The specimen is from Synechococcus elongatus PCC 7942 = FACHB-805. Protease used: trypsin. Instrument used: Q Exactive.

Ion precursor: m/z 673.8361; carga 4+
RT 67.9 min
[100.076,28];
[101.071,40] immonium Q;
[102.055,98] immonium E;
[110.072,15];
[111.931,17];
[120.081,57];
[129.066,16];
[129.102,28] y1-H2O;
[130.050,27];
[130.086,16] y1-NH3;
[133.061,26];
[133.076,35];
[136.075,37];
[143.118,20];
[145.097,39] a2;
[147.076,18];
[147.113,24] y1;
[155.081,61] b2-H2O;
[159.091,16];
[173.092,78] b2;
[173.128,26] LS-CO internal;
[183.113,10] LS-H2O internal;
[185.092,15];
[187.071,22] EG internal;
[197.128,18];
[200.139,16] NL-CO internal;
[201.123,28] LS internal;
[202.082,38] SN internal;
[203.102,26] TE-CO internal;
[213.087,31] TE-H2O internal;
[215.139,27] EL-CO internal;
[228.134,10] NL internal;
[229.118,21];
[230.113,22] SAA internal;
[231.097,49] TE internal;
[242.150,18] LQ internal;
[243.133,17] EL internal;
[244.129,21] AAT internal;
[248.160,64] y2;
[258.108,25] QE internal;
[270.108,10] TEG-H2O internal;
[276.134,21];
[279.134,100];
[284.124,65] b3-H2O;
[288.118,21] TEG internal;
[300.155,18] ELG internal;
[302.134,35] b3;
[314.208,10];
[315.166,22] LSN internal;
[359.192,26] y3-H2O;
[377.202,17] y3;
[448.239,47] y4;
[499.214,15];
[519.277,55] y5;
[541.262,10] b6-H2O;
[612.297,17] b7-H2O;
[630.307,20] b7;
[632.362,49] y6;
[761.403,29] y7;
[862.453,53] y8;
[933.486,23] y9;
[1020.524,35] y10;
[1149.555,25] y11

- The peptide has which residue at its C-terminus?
  Lysine (K).

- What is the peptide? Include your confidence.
  ATELGSAATEGLSNLQESATELAAETK
Match confidence: 99%

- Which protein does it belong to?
  Uncharacterized protein (Synpcc7942_1397, Q31NE2), residues 58 to 84; the same sequence is also encoded elsewhere (other genes: 1).

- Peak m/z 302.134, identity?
  m/z 302.134 represents b3, namely the first 3 residues (ATE), charge 1+.

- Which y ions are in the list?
  y1, y2, y3, y4, y5, y6, y7, y8, y9, y10 and y11.

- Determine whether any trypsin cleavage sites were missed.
  There are none.